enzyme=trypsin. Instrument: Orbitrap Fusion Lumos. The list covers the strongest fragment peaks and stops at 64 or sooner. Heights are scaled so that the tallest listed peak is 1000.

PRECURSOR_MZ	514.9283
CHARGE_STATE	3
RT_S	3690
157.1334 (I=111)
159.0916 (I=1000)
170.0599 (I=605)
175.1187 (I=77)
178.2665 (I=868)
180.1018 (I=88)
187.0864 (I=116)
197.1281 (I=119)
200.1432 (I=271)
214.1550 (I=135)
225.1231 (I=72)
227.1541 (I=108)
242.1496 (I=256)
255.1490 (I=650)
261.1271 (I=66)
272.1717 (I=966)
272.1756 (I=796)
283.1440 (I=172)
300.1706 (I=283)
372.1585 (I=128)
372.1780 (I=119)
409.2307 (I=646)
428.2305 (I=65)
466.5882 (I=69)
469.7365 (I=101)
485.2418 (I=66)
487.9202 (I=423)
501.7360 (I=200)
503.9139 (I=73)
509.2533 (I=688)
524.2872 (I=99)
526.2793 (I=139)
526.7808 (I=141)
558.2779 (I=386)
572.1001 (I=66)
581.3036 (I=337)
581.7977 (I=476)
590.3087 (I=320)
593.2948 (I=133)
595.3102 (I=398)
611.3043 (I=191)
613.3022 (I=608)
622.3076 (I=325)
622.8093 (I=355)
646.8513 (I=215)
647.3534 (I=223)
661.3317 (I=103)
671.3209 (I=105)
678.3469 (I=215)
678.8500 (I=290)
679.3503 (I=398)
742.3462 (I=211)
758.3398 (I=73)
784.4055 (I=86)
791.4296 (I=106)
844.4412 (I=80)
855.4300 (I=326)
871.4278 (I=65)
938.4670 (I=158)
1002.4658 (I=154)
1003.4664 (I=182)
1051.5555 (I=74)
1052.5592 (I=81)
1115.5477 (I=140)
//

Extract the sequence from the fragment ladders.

The uncharged mass of the precursor at m/z 514.9283 (3+) is 1541.763 Da.

y fragments, read from the C-terminus, starting with one water and one proton (19.018):
y1 175.1187: +156.1009 = R
y2 272.1717: +97.0530 = P
y3 409.2307: +137.0590 = H
y4 595.3102: +186.0795 = W
y5 742.3462: +147.0360 = M(+15.99)
y6 855.4300: +113.0838 = L/I
y7 1002.4658: +147.0358 = M(+15.99)
y8 1115.5477: +113.0819 = L/I
Remainder from the last y ion to MH+: 427.22 = unidentified residues

The b ions, taken from the N-terminus, build up from a proton (1.007):
b2 300.1706: +299.1633 = maybe L/I + W; order not shown
b3 428.2305: +128.0599 = Q

These singly charged ions give only part of the sequence: <gap 299.1633>QLM[Oxidation]LM[Oxidation]WHPR. Any L could be I.

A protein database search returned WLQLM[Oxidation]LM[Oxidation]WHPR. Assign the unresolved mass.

The gap of 299.1633 is WL, calculated 299.163.
Whole peptide: calculated 1541.764 Da, measured 1541.763.

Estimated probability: 0.98
Assignments:
ion	m/z
y1	175.1187
y2	272.1717
y3	409.2307
y4	595.3102
y5	742.3462
y6	855.4300
y7	1002.4658
y7++	501.7360
y8	1115.5477
y8++	558.2779
y9++	622.3076
y10++	678.8500
b2	300.1706
b3	428.2305
y5-CH4SO	678.3469
y6-CH4SO	791.4296
y7-CH4SO	938.4670
y7-CH4SO++	469.7365
y8-CH4SO	1051.5555
y8-CH4SO++	526.2793
y9-CH4SO++	590.3087
y10-CH4SO++	646.8513
b4-NH3	524.2872
b5-NH3	671.3209
b6-NH3	784.4055
a2	272.1756
precursor-NH3+++	509.2533
internal LQ-CO	214.1550
internal LQ	242.1496
internal LM[Oxidation]	261.1271
Imm-W	159.0916
y8-CH4SO++ isotope	526.7808
y9++ isotope	622.8093
y10-CH4SO++ isotope	647.3534
y10++ isotope	679.3503
y7 isotope	1003.4664
y8-CH4SO isotope	1052.5592